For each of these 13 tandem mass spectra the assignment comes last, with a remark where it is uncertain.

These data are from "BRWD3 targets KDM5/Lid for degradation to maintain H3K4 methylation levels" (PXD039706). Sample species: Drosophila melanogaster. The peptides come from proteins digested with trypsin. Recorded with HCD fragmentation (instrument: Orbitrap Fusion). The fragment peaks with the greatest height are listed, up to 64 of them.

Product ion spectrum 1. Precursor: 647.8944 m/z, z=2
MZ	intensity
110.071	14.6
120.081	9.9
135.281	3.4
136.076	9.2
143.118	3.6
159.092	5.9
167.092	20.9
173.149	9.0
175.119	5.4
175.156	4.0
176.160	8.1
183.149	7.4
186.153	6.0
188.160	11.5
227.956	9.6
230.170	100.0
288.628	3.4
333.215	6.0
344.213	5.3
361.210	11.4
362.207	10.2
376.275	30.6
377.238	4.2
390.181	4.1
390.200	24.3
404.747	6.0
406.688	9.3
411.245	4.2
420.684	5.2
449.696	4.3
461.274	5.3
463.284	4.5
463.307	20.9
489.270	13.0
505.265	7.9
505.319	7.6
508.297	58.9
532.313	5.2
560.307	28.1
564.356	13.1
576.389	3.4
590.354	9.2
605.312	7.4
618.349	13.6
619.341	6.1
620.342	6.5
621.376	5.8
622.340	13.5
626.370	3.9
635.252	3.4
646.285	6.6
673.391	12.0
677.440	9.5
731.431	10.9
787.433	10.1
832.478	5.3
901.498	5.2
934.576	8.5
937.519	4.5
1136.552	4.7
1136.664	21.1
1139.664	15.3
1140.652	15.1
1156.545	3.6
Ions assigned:
- tag ion, 230.170
- a1, 333.215
- b1, 361.210
- y1, 376.275
- y2, 463.307
- b3, 505.265
- y3, 564.356
- a4, 590.354
- b4, 618.349
- y4, 677.440
- b5, 731.431
- b6, 832.478
- b7-H2O, 901.498
- y7, 934.576
Suggested sequence: (tmt)-MSGIITSK(tmt) (almost certain)
Elemental formula: C51[13C]8H105N11[15N]2O16S | Precursor mass error: +0.8 ppm | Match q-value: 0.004 | Specificity: one end was not made by the enzyme | Residues the ladder does not order: S2-G3

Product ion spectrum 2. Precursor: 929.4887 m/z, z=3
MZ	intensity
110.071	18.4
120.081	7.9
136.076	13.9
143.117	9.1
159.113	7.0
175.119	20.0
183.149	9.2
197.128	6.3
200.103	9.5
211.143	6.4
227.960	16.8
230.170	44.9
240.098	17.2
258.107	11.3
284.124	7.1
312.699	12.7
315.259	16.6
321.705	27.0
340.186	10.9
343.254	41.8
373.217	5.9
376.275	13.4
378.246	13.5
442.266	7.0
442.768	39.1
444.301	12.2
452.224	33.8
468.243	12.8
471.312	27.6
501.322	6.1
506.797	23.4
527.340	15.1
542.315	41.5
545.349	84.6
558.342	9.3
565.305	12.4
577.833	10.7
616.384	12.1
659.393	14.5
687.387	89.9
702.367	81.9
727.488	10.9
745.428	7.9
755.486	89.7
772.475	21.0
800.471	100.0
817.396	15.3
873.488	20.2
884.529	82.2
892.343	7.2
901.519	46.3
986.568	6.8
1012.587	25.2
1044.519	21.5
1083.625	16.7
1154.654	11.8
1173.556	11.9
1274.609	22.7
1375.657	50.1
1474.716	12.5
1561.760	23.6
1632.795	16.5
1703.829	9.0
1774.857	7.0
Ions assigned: nothing assigned
Suggested sequence: unidentified

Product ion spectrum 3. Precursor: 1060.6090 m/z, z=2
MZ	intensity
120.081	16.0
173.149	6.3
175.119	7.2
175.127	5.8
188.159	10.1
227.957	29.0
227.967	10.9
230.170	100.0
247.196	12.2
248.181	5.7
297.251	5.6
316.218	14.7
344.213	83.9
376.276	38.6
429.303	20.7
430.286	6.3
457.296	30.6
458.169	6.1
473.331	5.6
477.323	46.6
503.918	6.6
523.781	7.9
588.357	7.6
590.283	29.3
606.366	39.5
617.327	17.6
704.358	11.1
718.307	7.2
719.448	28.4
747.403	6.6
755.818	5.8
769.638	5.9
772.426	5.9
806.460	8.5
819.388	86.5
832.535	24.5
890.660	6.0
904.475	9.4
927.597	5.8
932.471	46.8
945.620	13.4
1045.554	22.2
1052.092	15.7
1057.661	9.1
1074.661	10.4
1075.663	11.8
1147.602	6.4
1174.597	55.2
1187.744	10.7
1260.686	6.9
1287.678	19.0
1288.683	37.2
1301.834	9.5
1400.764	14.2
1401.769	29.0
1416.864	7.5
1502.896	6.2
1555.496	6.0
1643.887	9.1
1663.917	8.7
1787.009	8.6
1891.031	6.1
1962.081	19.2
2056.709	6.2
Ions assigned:
- tag ion, 230.170
- a1, 316.218
- b1, 344.213
- y1, 376.276
- a2, 429.303
- b2, 457.296
- y2, 477.323
- y3-H2O, 588.357
- y3, 606.366
- b3, 617.327
- b4, 704.358
- y4, 719.448
- b5, 819.388
- y5, 832.535
- a6, 904.475
- b6, 932.471
- y6, 945.620
- b7, 1045.554
- y7, 1074.661
- y7 isotope, 1075.663
- b8, 1174.597
- y8, 1187.744
- b9, 1287.678
- b9 isotope, 1288.683
- b10, 1400.764
- b10 isotope, 1401.769
- y11, 1502.896
Suggested sequence: (tmt)-NIC(cam)SDLLELLIETK(tmt) selected as M+1 (almost certain)
Elemental formula: C88[13C]8H165N19[15N]2O29S | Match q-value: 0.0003 | Residues the ladder does not order: none

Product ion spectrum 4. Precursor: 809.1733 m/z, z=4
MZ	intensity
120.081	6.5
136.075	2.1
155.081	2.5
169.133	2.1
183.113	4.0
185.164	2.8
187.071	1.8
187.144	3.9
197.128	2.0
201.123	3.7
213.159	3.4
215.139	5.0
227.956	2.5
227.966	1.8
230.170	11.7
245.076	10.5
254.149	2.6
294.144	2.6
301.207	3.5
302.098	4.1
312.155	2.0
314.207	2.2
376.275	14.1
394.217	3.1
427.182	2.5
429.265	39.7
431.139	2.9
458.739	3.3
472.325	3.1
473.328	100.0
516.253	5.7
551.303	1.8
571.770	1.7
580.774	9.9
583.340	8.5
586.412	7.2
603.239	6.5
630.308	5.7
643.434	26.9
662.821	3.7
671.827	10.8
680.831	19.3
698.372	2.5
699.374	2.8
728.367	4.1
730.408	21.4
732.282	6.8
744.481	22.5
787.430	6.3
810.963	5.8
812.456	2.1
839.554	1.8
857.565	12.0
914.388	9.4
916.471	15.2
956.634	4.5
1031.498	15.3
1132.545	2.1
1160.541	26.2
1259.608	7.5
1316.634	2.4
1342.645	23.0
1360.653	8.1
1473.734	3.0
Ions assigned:
- tag ion, 230.170
- y1, 376.275
- b5, 787.430
- b7, 1031.498
- a8, 1132.545
- b8, 1160.541
- b10-H2O, 1342.645
- b10, 1360.653
Suggested sequence: (tmt)-EEVSIDEESIK(tmt)DSTSEDM(ox)VTRK(tmt) selected as M+3 (about even)

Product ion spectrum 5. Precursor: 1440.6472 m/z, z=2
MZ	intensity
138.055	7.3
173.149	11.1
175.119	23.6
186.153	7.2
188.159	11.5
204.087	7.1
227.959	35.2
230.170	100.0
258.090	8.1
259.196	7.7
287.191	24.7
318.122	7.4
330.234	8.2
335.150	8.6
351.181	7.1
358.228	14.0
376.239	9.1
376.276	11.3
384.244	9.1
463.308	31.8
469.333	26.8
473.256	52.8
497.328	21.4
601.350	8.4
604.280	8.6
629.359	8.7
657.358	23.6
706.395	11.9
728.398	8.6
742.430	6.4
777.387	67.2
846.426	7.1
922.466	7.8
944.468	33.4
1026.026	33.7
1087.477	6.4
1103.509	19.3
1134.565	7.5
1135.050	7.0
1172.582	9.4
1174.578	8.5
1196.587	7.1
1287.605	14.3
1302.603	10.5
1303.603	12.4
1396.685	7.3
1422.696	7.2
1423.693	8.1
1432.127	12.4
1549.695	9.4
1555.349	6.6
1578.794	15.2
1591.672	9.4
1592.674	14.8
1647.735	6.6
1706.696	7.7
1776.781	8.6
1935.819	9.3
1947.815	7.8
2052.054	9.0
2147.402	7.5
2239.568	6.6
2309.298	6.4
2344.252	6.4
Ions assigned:
- y1, 175.119
- tag ion, 230.170
- a1, 259.196
- b1, 287.191
- y2-NH3, 318.122
- y2, 335.150
- b2, 384.244
- a3, 469.333
- b3, 497.328
- b4, 657.358
- b5, 728.398
- y7, 846.426
- b7, 944.468
- y9, 1103.509
- b9, 1172.582
- b10, 1287.605
- y11, 1302.603
- y11 isotope, 1303.603
- y13, 1591.672
- y13 isotope, 1592.674
- y14, 1706.696
Suggested sequence: (tmt)-GPLC(cam)ATDIDDC(cam)EAQPC(cam)LNNGIC(cam)R selected as M+2 (almost certain)
Elemental formula: C112[13C]4H189N34[15N]O42S4 | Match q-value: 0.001 | Residues the ladder does not order: T6-D7, I8-D9, C11-E12, A13-Q14, P15-C16, L17-I21

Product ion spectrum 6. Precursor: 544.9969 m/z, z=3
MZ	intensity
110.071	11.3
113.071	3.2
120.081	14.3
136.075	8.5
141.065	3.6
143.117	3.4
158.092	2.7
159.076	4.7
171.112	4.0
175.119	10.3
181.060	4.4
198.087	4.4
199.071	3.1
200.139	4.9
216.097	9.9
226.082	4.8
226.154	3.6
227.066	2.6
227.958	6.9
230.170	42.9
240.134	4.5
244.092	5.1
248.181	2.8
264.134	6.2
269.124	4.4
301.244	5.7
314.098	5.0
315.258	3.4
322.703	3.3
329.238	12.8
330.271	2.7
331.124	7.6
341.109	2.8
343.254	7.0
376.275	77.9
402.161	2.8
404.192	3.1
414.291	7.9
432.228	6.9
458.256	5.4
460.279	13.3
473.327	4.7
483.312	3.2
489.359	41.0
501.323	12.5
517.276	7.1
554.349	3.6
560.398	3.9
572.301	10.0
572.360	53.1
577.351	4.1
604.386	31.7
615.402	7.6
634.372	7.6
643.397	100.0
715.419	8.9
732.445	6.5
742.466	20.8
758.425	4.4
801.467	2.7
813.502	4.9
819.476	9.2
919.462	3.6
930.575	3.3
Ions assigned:
- int(AS-H2O), 141.065
- int(AV-CO), 143.117
- int(AS), 159.076
- int(AV), 171.112
- int(SQ-H2O), 198.087
- int(SQ), 216.097
- tag ion, 230.170
- int(QD), 244.092
- a1, 315.258
- int(SQD), 331.124
- b1, 343.254
- y1, 376.275
- int(ASQD), 402.161
- b2, 414.291
- a3, 473.327
- b3-H2O, 483.312
- y2, 489.359
- b3, 501.323
- b4-H2O, 554.349
- b4, 572.360
- y3, 604.386
- a5, 615.402
- b5, 643.397
- y4-NH3, 715.419
- y4, 732.445
- b6, 742.466
- y5-H2O, 801.467
- b7, 813.502
- y5, 819.476
Suggested sequence: (tmt)-LASAAVASQDIK(tmt) selected as M+1 (almost certain)
Elemental formula: C66[13C]8H128N16[15N]2O22 | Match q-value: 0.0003 | Residues the ladder does not order: none

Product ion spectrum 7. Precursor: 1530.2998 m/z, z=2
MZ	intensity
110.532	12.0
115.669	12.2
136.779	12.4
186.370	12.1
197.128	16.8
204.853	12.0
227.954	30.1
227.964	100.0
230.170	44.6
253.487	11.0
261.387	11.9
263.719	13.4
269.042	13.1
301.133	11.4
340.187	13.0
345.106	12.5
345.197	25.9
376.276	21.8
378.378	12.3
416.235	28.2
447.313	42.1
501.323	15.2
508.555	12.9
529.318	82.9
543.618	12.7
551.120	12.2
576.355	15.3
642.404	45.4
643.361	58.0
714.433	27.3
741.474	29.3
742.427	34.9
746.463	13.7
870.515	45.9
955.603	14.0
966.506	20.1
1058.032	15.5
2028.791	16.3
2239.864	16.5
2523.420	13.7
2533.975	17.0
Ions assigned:
- tag ion, 230.170
- b1, 345.197
- y1, 376.276
- b2, 416.235
- y2, 447.313
- a3, 501.323
- b3, 529.318
- b4, 642.404
- b5, 741.474
- y5, 746.463
- b6, 870.515
Suggested sequence: (tmt)-DALLVEINPYAEDAMSGFFALDAK(tmt) selected as M+1 (highly likely)
Elemental formula: C134[13C]8H218N28[15N]2O42S | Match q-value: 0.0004 | Residues the ladder does not order: I7-F19, A20-D22

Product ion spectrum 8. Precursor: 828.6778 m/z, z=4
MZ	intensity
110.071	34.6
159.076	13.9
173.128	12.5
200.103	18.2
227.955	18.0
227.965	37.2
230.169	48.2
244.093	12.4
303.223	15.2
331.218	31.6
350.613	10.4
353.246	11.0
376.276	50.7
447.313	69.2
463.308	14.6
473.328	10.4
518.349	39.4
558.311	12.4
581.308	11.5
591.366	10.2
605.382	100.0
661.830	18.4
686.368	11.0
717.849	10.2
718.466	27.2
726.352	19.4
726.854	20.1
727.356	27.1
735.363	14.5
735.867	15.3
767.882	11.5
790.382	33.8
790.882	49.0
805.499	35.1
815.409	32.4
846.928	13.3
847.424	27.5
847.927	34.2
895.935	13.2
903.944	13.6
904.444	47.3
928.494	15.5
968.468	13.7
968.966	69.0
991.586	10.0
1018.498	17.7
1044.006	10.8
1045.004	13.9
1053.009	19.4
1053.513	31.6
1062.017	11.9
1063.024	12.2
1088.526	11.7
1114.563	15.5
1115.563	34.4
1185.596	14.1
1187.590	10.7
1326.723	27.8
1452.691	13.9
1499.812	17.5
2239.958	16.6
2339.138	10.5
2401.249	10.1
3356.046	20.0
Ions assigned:
- immonium H, 110.071
- int(SA), 159.076
- int(AQ), 200.103
- tag ion, 230.169
- int(NE), 244.093
- y1, 376.276
- y2, 447.313
- y3, 518.349
- b3, 558.311
- y4, 605.382
- b10++, 661.830
- b4, 686.368
- y5, 718.466
- b11++, 726.352
- b11++ isotope, 726.854
- b11++ 2nd isotope, 727.356
- b12++, 790.382
- b12++ isotope, 790.882
- y6, 805.499
- b5, 815.409
- b13++, 846.928
- b13++ isotope, 847.424
- b13++ 2nd isotope, 847.927
- b14++, 903.944
- b14++ isotope, 904.444
- b6, 928.494
- b15++, 968.468
- b15++ isotope, 968.966
- b17-NH3++, 1053.009
- b17-NH3++ isotope, 1053.513
- b18-NH3++, 1088.526
- b8, 1114.563
- b8 isotope, 1115.563
- b9, 1185.596
Suggested sequence: (tmt)-QAEQELADAHEQLNEVSAQNASISAAK(tmt) selected as M+1 (more likely than not) / (tmt)-QAEQELADAHEQLN(deam)EVSAQNASISAAK(tmt) (less likely)

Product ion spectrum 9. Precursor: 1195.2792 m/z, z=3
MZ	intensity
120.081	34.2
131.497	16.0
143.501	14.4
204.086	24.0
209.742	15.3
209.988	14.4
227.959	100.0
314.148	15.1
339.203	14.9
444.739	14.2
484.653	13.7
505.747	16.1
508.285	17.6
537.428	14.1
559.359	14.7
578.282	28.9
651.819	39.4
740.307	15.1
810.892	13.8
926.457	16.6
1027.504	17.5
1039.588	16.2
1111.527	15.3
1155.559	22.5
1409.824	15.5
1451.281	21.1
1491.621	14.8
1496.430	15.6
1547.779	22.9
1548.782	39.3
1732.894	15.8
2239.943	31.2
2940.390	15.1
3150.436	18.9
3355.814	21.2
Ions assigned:
- immonium F, 120.081
- b6, 926.457
- b7, 1027.504
- b8, 1155.559
- y15, 1547.779
- y15 isotope, 1548.782
Suggested sequence: (tmt)-QYNSGFTQFAVSSLLYPLQVVSTC(cam)SAVSGSR selected as M+1 (about even)

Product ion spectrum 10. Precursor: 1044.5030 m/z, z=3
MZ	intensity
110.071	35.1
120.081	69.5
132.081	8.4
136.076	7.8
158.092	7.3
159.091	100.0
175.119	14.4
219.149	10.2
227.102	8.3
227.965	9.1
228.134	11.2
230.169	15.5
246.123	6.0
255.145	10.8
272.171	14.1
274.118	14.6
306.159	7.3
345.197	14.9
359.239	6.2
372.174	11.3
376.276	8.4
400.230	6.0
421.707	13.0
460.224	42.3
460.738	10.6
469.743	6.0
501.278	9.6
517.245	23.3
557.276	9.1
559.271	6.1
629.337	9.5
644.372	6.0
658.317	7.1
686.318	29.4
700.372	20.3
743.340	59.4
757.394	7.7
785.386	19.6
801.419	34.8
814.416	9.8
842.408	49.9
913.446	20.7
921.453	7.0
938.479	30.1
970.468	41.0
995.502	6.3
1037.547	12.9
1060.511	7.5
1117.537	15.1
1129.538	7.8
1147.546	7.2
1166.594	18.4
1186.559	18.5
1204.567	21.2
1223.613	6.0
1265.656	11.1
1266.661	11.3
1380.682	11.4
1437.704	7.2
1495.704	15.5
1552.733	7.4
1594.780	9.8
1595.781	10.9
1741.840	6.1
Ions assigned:
- immonium H, 110.071
- immonium F, 120.081
- y1-NH3, 158.092
- immonium W, 159.091
- y1, 175.119
- int(VQ), 228.134
- tag ion, 230.169
- int(SW-CO), 246.123
- y2-NH3, 255.145
- y2, 272.171
- int(SW), 274.118
- b1, 345.197
- y3, 400.230
- b2, 460.224
- y8-H2O++, 460.738
- y8++, 469.743
- y4, 501.278
- b3, 557.276
- y5, 629.337
- int(PE(cam)VQF), 658.317
- y6, 700.372
- b4, 743.340
- y7, 801.419
- a5, 814.416
- b5, 842.408
- y8-NH3, 921.453
- y8, 938.479
- b6, 970.468
- y9, 1037.547
- b7, 1117.537
- y10, 1166.594
- b8-H2O, 1186.559
- b8, 1204.567
- y11, 1265.656
- y11 isotope, 1266.661
- y12, 1380.682
- y13, 1495.704
- y14, 1594.780
- y14 isotope, 1595.781
- y15, 1741.840
Suggested sequence: (tmt)-DDPE(cam)VQFSWFVDDVEVHTAQTQPR (more likely than not)

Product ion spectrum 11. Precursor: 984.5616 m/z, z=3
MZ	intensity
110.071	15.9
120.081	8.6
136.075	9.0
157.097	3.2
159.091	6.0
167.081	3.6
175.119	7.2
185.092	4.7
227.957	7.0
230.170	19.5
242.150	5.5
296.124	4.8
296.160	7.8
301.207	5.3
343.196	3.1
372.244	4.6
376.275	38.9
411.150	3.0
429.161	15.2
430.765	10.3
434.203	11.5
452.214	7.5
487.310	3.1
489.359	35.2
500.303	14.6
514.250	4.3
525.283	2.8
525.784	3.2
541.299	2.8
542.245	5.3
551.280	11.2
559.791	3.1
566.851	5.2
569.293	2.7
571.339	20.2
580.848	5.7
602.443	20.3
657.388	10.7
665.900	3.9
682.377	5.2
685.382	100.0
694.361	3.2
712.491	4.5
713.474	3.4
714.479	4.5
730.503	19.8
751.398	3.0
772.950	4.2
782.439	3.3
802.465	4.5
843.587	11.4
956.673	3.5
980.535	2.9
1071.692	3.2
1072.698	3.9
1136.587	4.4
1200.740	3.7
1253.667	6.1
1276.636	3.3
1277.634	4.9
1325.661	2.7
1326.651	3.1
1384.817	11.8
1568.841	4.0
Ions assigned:
- int(PS-CO), 157.097
- int(PS-H2O), 167.081
- int(PS), 185.092
- tag ion, 230.170
- int(LQ), 242.150
- int(PPT), 296.160
- b1, 301.207
- b2, 372.244
- y1, 376.275
- int(PSED), 429.161
- y2, 489.359
- b3, 500.303
- int(PSEDL), 542.245
- int(PPTSSV), 569.293
- b4, 571.339
- y3, 602.443
- a5, 657.388
- b5, 685.382
- y4-H2O, 712.491
- y4-NH3, 713.474
- y4, 730.503
- b6, 782.439
- y5, 843.587
- y6, 956.673
- b8, 980.535
- y7, 1071.692
- y7 isotope, 1072.698
- b10-H2O, 1136.587
- y8, 1200.740
- b11, 1253.667
- y10, 1384.817
Suggested sequence: (tmt)-AAQANPPTSSVLSNPSEDLLQILK(tmt) (highly likely)
Elemental formula: C124[13C]8H221N31[15N]2O42 | Precursor mass error: +8.4 ppm | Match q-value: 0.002 | Residues the ladder does not order: P7-T8, S9-V11, L12-N14, P15-S16

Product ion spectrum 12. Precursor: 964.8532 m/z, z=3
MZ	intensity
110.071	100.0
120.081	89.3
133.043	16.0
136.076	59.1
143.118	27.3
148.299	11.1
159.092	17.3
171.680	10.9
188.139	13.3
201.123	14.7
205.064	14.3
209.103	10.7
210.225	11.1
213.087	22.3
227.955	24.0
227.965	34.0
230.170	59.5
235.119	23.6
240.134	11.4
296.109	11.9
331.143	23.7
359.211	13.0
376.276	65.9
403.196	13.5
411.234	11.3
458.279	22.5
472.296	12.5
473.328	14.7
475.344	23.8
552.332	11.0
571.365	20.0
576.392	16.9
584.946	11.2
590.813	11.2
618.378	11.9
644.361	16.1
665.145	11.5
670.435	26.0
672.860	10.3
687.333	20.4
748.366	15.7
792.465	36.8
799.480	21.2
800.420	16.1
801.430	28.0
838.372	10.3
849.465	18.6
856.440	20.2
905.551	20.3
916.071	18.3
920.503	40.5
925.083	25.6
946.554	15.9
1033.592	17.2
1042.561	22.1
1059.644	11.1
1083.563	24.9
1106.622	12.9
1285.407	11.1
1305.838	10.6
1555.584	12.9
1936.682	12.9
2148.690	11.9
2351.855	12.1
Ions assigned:
- immonium F, 120.081
- immonium Y, 136.076
- tag ion, 230.170
- y1, 376.276
- y2, 475.344
- y3, 576.392
- b3, 618.378
- y5, 792.465
- b6, 849.465
- y6, 905.551
- b7, 920.503
- b8, 1033.592
Suggested sequence: (tmt)-FLQSSGALM(ox)GSEYGLSILSETVK(tmt) selected as M+1 (highly likely)
Elemental formula: C123[13C]8H213N27[15N]2O41S | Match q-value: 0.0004 | Residues the ladder does not order: F1-Q3, S4-G6, M9-I17, S19-E20

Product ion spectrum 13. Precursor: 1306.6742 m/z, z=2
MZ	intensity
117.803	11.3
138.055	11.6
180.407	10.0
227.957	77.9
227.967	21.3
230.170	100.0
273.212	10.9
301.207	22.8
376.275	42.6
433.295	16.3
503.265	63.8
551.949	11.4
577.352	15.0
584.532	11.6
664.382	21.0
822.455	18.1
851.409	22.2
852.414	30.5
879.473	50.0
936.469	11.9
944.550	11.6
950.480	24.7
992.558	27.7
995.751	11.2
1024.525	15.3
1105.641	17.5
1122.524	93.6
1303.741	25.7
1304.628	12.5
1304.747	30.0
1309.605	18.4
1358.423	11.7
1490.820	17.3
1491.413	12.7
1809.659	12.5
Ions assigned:
- tag ion, 230.170
- a1, 273.212
- b1, 301.207
- y1, 376.275
- y2, 433.295
- b3, 503.265
- y4, 577.352
- y5, 664.382
- y7, 822.455
- b6, 851.409
- b6 isotope, 852.414
- y8, 879.473
- b7, 950.480
- y9, 992.558
- y10, 1105.641
- b9, 1122.524
- y12, 1303.741
- y12 isotope, 1304.747
Suggested sequence: (tmt)-ASDFSNVGDWPTLIGGTSGSGK(tmt) selected as M+1 (almost certain)
Elemental formula: C109[13C]8H181N27[15N]2O38 | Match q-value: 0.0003 | Residues the ladder does not order: S2-D3, F4-N6, G8-D9, P11-T12, G16-T17, G19-S20